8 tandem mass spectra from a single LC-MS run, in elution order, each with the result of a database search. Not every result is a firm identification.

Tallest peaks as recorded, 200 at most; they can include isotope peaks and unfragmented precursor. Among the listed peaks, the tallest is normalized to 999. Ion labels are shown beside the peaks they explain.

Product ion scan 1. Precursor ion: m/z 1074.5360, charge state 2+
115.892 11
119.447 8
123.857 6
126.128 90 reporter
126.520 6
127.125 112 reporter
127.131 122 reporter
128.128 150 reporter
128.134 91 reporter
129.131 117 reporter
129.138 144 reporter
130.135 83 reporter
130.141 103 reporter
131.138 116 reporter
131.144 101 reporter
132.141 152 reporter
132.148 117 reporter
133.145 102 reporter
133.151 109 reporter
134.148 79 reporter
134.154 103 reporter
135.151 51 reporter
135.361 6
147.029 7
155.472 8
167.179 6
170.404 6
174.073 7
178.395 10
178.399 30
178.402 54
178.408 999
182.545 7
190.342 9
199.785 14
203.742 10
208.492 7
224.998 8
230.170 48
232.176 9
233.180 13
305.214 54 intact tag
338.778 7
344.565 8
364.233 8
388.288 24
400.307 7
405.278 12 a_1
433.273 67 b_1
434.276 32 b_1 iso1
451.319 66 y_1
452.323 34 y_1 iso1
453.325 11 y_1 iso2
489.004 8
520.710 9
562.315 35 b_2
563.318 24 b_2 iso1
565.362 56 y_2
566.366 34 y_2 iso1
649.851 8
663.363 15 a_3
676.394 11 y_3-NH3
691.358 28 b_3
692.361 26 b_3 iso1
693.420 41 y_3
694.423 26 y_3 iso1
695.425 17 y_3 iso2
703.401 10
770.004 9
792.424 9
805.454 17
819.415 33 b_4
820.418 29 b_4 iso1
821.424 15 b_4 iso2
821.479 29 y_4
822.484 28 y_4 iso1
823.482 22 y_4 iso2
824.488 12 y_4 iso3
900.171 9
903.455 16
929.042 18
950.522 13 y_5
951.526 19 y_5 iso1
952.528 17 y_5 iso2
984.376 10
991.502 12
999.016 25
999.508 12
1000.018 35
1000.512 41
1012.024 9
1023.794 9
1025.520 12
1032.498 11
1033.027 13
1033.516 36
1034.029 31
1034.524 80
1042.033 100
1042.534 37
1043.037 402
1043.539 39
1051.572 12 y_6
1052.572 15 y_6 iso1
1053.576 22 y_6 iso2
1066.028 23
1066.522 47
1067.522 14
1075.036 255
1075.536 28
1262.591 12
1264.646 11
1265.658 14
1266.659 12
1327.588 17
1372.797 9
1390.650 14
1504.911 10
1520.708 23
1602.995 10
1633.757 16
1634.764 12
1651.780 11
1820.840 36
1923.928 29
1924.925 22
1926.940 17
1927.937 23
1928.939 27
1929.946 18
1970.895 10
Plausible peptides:
1. [TMTpro]-QEEQM[Oxidation]ETEQQNK[TMTpro] with an M+2 precursor - very high, 99%
Observed mass: 2147.057 Da (M+2 peak) | Residues whose order the peaks leave open: M5-E6

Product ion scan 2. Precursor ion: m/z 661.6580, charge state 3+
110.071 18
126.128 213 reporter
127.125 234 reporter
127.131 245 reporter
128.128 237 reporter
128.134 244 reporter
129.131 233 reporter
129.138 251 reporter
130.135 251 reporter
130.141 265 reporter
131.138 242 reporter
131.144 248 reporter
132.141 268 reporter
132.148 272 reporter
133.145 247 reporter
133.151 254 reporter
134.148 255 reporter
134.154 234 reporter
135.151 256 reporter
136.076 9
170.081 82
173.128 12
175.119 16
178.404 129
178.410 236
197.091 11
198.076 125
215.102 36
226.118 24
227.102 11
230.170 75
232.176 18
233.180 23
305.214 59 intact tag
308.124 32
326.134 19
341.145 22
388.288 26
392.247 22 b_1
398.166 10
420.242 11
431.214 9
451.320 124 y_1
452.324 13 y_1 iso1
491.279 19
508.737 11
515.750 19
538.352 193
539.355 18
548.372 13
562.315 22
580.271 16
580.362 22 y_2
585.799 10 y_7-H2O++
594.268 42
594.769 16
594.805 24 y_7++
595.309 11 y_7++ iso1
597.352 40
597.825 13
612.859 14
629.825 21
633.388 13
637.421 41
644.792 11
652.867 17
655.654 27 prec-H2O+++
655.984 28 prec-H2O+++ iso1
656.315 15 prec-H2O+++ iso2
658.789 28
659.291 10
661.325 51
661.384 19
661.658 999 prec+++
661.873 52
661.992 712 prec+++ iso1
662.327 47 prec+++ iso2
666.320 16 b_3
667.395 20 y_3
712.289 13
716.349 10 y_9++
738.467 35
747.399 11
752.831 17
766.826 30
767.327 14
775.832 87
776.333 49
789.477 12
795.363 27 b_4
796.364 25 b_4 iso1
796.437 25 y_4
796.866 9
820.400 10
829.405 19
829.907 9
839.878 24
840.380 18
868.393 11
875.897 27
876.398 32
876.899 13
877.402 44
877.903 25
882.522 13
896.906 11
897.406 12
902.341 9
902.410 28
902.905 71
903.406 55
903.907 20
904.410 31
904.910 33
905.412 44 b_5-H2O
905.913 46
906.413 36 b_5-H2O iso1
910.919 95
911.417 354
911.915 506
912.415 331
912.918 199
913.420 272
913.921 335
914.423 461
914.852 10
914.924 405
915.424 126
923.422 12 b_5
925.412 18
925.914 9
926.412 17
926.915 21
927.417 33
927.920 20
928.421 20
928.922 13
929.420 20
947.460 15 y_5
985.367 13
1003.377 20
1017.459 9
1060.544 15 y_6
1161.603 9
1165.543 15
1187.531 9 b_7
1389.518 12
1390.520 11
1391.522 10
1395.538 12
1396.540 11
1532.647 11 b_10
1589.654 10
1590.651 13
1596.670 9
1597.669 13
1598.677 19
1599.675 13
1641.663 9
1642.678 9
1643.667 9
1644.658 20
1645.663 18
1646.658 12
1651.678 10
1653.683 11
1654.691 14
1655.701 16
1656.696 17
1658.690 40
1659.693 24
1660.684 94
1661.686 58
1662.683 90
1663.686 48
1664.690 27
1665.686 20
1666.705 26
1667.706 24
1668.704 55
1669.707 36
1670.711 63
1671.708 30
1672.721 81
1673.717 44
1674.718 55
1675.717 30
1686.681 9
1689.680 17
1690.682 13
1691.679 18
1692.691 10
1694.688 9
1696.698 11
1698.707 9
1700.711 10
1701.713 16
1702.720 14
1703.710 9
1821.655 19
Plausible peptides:
1. [TMTpro]-SC[Carbamidomethyl]NEQIEESEK[TMTpro] with a sodium ion in place of a proton (+21.982 Da) (unlocalised) - low, 40%
Observed mass: 1981.952 Da

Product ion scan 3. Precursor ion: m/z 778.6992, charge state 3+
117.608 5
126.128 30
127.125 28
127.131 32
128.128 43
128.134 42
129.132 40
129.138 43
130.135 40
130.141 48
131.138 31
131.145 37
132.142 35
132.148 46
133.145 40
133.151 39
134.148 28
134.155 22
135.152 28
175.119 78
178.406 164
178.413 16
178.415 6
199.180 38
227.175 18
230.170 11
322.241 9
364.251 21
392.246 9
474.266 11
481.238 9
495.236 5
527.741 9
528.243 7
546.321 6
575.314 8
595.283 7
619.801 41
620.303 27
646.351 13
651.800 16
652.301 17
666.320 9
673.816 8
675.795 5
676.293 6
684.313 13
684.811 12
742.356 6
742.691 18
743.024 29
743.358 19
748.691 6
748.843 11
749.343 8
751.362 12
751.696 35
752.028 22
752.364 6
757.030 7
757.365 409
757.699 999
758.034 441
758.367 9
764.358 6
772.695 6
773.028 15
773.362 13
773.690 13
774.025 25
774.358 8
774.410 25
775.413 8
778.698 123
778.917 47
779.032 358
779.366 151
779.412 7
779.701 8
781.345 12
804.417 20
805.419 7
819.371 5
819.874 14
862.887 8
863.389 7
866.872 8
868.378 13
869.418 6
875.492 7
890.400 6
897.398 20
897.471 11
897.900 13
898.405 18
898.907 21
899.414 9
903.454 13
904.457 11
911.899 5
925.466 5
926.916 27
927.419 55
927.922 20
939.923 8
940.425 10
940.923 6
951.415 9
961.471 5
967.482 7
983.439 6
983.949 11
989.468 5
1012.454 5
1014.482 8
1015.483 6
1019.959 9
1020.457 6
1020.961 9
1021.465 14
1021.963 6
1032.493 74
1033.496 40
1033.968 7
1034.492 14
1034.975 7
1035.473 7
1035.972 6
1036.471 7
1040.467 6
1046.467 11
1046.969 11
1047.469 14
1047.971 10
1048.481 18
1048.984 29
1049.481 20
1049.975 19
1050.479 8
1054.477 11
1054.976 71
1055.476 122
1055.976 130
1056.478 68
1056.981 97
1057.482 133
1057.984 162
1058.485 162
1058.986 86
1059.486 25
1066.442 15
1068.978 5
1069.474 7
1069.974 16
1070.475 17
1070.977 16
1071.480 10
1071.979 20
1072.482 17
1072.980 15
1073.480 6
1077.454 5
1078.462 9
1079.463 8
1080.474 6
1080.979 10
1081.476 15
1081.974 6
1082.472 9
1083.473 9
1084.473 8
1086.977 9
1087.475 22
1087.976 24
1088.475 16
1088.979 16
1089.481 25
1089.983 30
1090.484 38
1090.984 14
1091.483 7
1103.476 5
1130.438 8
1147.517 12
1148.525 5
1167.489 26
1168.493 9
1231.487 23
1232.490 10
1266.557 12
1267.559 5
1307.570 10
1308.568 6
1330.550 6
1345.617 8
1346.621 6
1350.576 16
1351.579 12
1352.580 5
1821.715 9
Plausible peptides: unidentified
Observed mass: 2333.076 Da

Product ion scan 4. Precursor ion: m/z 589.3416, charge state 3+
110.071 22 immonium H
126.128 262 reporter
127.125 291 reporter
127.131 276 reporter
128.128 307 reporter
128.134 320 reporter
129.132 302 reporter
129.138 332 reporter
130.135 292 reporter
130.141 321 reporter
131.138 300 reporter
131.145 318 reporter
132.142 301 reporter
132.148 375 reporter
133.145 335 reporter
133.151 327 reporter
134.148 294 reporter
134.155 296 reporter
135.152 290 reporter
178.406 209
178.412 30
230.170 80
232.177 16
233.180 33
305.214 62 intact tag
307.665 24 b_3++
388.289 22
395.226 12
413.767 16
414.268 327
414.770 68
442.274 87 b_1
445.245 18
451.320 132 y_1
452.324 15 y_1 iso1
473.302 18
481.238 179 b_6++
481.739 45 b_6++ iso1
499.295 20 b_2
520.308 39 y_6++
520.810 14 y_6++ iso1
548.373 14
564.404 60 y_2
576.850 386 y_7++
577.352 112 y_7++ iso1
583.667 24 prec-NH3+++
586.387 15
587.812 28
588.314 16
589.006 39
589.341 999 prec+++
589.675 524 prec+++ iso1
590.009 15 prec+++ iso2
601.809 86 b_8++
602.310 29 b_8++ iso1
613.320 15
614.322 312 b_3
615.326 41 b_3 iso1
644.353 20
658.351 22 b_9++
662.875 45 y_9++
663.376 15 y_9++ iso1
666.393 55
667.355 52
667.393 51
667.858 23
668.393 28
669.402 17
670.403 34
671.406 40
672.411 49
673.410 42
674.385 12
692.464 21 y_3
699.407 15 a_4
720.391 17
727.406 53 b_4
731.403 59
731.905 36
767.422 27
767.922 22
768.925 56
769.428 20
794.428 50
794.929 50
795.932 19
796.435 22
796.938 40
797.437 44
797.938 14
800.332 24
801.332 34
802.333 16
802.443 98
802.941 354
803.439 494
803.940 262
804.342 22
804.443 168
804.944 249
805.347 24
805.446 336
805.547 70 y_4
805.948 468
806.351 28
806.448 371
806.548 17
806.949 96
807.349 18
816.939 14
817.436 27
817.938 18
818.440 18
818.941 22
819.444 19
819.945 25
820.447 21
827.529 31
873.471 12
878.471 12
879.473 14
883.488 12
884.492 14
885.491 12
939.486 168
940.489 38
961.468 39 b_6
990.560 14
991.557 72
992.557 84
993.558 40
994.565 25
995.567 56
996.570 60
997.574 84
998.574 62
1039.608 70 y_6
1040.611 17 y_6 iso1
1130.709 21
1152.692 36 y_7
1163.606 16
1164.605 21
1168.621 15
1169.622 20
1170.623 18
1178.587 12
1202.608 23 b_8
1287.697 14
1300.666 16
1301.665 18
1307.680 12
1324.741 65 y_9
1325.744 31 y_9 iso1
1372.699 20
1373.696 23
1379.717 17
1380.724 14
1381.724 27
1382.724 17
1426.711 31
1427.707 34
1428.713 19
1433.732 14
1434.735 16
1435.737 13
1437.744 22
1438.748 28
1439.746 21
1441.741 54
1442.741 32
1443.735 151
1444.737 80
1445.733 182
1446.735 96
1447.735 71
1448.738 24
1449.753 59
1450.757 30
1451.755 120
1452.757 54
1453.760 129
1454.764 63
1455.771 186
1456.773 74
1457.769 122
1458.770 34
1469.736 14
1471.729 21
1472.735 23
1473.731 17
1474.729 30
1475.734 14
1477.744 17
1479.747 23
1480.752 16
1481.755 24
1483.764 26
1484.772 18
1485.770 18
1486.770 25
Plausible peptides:
1. [TMTpro]-HGDLPDIQIK[TMTpro] plus a sodium ion in place of a proton (+21.982 Da), site not determined - high, 90%
Observed mass: 1765.003 Da

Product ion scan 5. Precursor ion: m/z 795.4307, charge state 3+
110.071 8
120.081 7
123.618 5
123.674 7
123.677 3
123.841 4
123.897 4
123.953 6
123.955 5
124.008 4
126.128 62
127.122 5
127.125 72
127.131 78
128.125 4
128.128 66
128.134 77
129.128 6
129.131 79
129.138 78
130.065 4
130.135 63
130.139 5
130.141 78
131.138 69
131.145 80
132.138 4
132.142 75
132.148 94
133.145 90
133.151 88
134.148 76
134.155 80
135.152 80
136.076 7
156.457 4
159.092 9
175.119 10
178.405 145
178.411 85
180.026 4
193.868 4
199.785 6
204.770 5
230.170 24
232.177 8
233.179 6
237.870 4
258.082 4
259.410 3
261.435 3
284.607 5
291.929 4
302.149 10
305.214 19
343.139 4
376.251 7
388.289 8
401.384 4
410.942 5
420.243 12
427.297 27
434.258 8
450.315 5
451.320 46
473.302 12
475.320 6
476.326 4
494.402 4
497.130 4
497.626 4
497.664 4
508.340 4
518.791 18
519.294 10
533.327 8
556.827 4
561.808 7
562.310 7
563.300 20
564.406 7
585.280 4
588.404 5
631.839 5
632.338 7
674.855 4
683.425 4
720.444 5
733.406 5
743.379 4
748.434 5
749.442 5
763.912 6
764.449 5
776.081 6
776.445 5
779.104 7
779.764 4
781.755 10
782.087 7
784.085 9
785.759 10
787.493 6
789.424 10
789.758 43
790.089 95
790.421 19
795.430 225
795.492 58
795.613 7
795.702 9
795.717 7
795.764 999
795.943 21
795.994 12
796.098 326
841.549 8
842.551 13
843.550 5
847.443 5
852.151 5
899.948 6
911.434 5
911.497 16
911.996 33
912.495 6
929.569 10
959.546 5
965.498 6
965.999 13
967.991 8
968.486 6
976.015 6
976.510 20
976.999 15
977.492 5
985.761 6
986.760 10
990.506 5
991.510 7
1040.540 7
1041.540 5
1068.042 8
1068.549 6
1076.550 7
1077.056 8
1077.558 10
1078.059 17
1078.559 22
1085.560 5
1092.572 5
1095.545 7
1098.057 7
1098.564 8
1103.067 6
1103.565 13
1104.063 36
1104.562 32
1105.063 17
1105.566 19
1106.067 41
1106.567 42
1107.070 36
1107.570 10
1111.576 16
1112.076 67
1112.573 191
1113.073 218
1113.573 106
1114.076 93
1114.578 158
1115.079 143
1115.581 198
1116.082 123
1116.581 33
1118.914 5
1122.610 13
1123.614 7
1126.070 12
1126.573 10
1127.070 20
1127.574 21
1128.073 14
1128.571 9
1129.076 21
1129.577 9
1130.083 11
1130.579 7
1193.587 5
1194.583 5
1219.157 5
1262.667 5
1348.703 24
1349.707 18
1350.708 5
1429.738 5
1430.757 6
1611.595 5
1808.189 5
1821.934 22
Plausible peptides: no peptide assigned
Observed mass: 2383.270 Da

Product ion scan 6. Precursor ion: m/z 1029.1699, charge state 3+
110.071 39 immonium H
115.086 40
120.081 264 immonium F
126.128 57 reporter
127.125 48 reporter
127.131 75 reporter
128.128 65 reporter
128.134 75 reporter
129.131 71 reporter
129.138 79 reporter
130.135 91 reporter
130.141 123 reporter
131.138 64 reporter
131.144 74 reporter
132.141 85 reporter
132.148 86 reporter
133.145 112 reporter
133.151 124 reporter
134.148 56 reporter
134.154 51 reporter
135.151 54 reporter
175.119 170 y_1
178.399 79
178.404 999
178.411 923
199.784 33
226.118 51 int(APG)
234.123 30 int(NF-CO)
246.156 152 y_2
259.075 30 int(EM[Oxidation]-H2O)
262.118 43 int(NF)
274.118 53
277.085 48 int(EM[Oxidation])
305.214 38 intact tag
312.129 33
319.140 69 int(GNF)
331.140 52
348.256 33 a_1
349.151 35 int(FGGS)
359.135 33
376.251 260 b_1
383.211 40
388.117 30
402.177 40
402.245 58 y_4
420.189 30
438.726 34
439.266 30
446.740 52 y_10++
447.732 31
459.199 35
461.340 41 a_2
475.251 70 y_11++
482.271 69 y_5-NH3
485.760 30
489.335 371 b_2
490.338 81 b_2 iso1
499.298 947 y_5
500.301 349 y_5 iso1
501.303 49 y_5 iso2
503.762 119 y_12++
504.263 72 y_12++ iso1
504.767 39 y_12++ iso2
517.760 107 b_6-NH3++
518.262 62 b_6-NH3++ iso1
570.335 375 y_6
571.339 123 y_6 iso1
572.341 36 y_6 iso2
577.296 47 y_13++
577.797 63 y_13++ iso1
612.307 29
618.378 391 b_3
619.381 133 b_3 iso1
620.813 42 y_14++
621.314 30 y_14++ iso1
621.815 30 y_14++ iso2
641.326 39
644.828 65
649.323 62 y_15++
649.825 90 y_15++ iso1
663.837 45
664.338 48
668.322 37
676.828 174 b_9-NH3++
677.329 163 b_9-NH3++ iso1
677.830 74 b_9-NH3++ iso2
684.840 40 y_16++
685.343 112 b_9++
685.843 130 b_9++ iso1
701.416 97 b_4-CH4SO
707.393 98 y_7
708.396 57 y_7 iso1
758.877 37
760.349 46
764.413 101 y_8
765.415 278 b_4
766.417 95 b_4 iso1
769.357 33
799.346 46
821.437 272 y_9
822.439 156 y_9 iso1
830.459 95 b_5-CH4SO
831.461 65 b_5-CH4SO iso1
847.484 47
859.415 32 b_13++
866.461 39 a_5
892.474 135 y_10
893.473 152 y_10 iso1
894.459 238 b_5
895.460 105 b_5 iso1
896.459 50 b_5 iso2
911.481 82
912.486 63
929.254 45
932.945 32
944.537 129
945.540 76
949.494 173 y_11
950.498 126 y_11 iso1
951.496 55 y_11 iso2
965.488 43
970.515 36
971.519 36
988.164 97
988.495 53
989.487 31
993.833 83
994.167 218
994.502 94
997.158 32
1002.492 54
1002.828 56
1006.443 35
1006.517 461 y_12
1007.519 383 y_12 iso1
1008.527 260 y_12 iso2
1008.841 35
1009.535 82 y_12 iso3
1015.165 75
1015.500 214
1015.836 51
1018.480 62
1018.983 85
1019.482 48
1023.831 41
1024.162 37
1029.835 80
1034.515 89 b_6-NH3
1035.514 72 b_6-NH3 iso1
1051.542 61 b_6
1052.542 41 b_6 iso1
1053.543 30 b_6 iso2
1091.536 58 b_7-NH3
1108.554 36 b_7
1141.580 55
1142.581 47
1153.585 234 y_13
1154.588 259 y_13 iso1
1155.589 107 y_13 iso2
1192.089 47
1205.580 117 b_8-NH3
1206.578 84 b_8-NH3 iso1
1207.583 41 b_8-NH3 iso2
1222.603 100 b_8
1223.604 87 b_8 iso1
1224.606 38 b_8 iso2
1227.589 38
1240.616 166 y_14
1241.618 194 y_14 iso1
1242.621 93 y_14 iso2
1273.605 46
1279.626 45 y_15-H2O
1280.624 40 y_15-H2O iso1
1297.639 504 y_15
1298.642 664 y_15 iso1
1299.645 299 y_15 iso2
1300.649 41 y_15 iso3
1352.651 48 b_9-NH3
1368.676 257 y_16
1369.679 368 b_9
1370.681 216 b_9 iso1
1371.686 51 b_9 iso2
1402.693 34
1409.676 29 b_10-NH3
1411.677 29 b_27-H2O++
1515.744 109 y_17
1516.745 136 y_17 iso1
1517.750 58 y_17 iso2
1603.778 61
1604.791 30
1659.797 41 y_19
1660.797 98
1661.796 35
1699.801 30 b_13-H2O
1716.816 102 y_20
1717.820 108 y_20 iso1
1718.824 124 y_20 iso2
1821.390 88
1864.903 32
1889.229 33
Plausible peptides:
1. [TMTpro]-AIEM[Oxidation]ER[Deamidated]GNFGGSFAGSFGGAGGHAPGVAR - high, 90%
Observed mass: 3084.488 Da | Residues whose order the peaks leave open: G11-S12, G26-V27

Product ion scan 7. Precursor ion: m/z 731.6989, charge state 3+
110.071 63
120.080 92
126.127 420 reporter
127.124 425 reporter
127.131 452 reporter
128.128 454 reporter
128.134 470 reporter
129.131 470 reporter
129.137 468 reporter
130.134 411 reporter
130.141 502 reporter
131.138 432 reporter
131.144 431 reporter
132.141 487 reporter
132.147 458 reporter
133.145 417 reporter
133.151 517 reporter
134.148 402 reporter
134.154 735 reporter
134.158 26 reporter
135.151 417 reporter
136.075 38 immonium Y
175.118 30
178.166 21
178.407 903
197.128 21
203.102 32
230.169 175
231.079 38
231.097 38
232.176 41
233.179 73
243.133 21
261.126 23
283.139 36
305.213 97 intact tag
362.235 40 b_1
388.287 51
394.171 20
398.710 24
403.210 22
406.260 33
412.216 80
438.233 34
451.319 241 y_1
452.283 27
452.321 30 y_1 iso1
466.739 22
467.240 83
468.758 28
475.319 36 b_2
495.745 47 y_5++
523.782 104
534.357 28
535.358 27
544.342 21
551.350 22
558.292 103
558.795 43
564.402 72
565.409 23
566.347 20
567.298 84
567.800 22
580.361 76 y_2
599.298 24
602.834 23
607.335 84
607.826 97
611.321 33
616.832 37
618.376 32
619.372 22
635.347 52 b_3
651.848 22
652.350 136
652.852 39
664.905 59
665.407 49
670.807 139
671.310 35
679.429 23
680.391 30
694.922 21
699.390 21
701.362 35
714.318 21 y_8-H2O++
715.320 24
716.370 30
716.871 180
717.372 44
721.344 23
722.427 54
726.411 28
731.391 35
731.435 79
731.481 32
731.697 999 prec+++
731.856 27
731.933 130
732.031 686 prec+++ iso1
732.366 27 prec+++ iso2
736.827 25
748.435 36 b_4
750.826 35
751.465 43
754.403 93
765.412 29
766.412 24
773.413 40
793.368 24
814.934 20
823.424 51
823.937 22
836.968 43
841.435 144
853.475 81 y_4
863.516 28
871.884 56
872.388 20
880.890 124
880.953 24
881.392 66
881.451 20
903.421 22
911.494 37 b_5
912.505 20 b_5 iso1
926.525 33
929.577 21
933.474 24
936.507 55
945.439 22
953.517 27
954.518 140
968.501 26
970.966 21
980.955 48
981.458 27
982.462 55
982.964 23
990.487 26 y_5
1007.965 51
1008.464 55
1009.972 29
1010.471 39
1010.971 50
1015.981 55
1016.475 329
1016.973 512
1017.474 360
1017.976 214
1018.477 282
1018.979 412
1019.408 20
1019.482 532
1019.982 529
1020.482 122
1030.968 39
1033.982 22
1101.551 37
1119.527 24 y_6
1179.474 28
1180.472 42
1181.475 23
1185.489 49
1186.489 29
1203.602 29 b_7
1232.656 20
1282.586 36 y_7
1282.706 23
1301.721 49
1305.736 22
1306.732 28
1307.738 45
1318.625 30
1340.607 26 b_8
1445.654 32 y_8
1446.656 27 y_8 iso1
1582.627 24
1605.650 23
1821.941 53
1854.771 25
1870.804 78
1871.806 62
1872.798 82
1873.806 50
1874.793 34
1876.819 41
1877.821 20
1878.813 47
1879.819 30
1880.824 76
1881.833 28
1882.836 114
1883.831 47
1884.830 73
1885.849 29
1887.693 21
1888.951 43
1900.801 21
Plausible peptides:
1. [TMTpro]-GLC[Carbamidomethyl]LYYEDC[Carbamidomethyl]IEK[TMTpro] with a sodium ion in place of a proton (+21.982 Da) (unlocalised) - low, 40%
Observed mass: 2192.075 Da

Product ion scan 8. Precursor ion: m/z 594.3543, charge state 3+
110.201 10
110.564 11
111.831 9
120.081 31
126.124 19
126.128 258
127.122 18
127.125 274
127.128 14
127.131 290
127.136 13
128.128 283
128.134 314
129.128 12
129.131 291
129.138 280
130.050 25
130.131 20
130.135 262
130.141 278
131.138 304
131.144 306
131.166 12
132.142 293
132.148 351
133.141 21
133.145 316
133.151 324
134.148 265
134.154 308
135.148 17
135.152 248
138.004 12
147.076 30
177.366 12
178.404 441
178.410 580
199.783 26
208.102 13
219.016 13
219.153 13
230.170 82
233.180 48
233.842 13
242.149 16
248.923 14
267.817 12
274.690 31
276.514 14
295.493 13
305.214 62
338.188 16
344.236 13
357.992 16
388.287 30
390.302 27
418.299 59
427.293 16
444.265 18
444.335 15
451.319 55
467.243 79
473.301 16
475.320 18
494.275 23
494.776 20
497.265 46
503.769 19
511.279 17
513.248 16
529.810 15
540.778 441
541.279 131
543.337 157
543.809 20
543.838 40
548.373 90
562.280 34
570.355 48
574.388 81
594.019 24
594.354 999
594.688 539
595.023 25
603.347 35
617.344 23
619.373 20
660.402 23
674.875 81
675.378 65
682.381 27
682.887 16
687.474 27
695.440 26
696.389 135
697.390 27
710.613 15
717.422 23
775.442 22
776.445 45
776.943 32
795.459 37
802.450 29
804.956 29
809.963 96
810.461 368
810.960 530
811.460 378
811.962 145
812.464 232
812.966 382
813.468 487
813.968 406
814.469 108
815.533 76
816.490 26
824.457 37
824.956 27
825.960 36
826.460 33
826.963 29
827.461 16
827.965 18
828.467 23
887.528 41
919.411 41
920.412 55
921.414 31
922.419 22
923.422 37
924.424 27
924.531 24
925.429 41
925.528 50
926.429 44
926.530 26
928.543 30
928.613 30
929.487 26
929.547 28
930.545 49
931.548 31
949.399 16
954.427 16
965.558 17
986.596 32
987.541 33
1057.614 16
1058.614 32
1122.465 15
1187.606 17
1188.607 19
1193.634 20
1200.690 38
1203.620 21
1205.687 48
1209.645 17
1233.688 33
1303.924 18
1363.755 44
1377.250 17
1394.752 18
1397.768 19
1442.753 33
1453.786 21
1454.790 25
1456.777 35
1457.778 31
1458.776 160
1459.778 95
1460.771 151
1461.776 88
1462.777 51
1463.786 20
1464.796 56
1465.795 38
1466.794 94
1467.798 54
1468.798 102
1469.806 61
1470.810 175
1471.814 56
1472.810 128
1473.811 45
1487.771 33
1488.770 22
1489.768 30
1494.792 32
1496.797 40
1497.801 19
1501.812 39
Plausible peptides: none found
Observed mass: 1780.041 Da

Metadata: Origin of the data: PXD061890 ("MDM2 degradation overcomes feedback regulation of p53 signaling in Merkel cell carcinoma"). The sample was sourced from Homo sapiens. Protease for the digest: trypsin. These are HCD spectra acquired on Orbitrap Fusion Lumos.